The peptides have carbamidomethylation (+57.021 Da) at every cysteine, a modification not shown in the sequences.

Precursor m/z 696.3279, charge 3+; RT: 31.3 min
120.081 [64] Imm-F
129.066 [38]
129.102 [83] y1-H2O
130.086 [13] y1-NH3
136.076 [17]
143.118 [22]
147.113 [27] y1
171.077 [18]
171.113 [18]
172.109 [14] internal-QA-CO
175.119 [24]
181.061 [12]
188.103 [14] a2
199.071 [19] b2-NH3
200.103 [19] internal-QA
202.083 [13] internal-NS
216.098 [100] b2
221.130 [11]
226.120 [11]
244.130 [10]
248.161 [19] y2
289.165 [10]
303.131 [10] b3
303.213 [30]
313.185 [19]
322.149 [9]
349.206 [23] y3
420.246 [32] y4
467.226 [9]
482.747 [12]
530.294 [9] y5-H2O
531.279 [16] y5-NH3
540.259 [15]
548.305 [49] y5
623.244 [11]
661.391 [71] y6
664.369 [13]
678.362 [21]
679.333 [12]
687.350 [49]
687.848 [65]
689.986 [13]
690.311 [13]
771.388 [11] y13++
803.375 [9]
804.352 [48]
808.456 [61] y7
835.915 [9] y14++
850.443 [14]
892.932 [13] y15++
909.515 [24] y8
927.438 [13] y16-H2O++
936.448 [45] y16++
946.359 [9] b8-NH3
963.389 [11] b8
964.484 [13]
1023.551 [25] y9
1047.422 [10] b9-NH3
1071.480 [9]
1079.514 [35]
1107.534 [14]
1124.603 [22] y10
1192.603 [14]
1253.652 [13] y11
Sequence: TNSNECKETNTFIQATTK
Match confidence: near certain
Close rivals: none
Error: -0.9 ppm | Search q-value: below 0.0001 | Organism: Dicentrarchus labrax | Precursor neutral mass: 2085.962 Da

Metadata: The sample was obtained from Dicentrarchus labrax. The sample: material: blood serum. Proteins were subjected to digestion with trypsin. The peptides were measured on Orbitrap Exploris 480.